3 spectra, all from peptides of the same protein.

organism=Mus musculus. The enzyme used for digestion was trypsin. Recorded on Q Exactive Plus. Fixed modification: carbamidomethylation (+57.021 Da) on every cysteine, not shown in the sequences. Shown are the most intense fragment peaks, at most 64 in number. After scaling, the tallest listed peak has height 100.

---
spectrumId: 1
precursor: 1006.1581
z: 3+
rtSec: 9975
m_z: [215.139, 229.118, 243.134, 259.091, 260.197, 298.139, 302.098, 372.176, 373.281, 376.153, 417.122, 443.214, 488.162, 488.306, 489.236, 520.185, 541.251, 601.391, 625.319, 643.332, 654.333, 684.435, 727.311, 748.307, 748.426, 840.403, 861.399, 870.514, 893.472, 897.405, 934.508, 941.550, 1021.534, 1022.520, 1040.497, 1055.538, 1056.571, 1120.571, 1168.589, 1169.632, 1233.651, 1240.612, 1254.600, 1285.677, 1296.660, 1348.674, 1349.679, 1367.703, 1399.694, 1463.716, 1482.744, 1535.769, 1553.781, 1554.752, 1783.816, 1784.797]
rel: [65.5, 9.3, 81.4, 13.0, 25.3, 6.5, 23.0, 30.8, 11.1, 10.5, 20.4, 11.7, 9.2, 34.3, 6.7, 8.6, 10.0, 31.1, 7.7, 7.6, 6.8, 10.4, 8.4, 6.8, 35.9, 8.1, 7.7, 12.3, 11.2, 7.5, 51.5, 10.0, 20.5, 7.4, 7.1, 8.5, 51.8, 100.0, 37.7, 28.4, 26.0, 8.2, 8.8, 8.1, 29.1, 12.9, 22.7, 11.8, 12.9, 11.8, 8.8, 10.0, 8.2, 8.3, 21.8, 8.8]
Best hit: LEEASLLHQFQADADDIDAWM[Oxidation]LDILK
Match probability: 0.99
Annotation: a2 (215.139); DI internal (229.118); b2 (243.134); EE internal (259.091); y2 (260.197); DAD internal (302.098); b3 (372.176); y3 (373.281); M[Oxidation]LD internal (376.153); DADD internal (417.122); b4 (443.214); y4 (488.306); M[Oxidation]LDI internal (489.236); DAWM[Oxidation] internal (520.185); HQFQ internal (541.251); y5 (601.391); b6-18 (625.319); b6 (643.332); y6 (748.426); y7-64 (870.514); b8 (893.472); y7 (934.508); y8-64 (941.550); b9 (1021.534); y9-64 (1056.571); y9 (1120.571); b10 (1168.589); y10 (1233.651); b11 (1296.660); y11 (1348.674); b12-18 (1349.679); b12 (1367.703); y12 (1463.716); b13 (1482.744); b14-18 (1535.769); b14 (1553.781); b16 (1783.816)

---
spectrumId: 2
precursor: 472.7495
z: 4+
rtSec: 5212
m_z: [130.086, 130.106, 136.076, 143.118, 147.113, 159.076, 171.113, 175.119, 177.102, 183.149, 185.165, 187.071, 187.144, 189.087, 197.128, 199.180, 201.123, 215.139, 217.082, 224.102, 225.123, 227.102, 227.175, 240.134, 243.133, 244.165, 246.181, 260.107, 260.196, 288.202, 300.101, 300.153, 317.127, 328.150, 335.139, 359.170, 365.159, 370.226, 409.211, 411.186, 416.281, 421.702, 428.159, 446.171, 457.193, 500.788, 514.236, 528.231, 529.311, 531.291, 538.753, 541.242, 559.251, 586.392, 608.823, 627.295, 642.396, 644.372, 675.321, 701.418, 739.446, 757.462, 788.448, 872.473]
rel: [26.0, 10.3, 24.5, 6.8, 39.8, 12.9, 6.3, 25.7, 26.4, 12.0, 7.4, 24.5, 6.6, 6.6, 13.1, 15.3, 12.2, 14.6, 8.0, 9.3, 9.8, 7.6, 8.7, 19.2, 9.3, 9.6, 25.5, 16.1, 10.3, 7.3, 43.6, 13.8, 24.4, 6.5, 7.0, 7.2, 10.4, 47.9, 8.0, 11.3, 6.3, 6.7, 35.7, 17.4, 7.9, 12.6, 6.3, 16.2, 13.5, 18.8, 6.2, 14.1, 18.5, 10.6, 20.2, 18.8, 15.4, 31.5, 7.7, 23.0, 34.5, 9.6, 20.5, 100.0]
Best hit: EGMQLISEKPETEAVVK
Match probability: 0.99
Annotation: y1-17 (130.086); y1 (147.113); a2 (159.076); b2 (187.071); y2 (246.181); b3-18 (300.101); EAV internal (300.153); GMQ internal (317.127); PET internal (328.150); b4-18 (428.159); b4 (446.171); PETE internal (457.193); y9^2 (500.788); PETEA internal (528.231); b5-18 (541.242); b5 (559.251); y11^2 (608.823); PETEAV internal (627.295); y8 (872.473)

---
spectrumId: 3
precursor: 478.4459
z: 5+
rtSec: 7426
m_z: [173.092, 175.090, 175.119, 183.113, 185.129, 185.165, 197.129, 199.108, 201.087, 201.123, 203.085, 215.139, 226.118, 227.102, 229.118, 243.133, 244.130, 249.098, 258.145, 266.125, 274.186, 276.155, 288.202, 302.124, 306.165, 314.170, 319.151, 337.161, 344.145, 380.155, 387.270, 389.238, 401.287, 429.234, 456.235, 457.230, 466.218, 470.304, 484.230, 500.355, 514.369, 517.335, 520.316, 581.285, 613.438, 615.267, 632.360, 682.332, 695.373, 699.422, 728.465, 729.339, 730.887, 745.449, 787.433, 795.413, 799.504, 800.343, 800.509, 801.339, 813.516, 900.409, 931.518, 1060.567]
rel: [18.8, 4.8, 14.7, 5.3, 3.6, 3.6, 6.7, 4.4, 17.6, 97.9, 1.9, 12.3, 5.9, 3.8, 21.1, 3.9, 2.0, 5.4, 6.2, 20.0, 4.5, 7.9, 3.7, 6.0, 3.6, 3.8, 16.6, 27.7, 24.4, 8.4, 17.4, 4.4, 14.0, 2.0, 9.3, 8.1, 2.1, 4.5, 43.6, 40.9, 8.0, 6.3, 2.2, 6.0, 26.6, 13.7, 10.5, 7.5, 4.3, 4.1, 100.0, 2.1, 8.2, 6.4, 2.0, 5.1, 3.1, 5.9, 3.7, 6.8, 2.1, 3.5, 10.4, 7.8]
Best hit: HQAFMAELASNKEWLDKIEK
Match probability: 0.99
Annotation: b2-17 (249.098); y2-18 (258.145); b2 (266.125); y2 (276.155); AEL internal (314.170); b3-18 (319.151); b3 (337.161); y3 (389.238); a4 (456.235); b4-18 (466.218); b4 (484.230); y4 (517.335); b5 (615.267); y5 (632.360); y11^2 (695.373); b13^2 (729.339); y12^2 (730.887); y6 (745.449); y13^2 (787.433); y7 (931.518); y8 (1060.567)

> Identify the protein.
Spectrin beta chain, non-erythrocytic 1 (Sptbn1, Q62261).